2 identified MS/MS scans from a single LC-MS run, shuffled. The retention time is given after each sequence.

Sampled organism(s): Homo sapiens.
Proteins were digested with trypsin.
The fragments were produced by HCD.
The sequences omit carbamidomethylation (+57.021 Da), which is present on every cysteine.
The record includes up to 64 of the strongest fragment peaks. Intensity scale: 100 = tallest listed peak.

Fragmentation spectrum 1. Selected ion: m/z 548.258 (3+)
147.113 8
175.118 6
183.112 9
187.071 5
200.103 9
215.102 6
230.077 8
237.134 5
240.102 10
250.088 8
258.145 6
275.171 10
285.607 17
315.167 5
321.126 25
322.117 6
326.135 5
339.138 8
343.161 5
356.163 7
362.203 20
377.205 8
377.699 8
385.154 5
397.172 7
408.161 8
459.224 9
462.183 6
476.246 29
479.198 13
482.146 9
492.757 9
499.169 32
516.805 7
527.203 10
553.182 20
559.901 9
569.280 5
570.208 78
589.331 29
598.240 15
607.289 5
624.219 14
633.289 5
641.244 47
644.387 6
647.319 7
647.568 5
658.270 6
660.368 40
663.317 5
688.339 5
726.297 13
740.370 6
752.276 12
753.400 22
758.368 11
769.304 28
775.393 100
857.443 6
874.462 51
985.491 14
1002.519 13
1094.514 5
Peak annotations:
  775.393 y7
  570.208 b5
  874.462 y8
  641.244 b6
  660.368 y6
  499.169 b4
  589.331 y5
  476.246 y4
  769.304 b7
  321.126 b6(2+)
  362.203 y3
  285.607 b5(2+)
  985.491 y9-NH3
  1002.519 y9
  752.276 b7-NH3
  758.368 y7-NH3
  275.171 y2
  200.103 int AQ
  492.757 y9-H2O(2+)
  459.224 y4-NH3
  339.138 b3
  250.088 b4(2+)
  147.113 y1
  857.443 y8-NH3
  215.102 int VD
  258.145 y2-NH3
  343.161 int QVD
  385.154 b7(2+)
  315.167 int LNS
  187.071 int DA
What it could be: {"[+43.0058]-HGTCAAQVDALNSQK": "99%"}
Retention time: 44.5 min

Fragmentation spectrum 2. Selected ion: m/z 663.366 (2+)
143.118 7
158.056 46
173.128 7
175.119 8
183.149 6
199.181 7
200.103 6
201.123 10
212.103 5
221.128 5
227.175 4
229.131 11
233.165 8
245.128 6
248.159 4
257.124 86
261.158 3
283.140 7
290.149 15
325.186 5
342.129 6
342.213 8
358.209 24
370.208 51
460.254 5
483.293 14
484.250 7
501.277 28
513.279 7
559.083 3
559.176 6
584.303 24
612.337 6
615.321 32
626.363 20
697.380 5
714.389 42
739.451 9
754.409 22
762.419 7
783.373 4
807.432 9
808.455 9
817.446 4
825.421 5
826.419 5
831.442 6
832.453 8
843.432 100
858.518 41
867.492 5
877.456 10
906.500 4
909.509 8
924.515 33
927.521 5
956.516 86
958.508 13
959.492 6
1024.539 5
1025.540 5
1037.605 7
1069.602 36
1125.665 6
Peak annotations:
  843.432 y7
  257.124 b2
  956.516 y8
  370.208 b3
  158.056 b1
  714.389 y6
  1069.602 y9
  615.321 y5
  501.277 y4
  483.293 b4
  229.131 a2
  807.432 b7-H2O
  175.119 y1
  342.213 a3
  484.250 y4-NH3
  199.181 int LI-CO
  612.337 b5
  212.103 int NP
  825.421 y7-H2O
  227.175 int LI
What it could be: {"[+43.0058]-NVLIEVNPQTR": "99%"}
Retention time: 80.3 min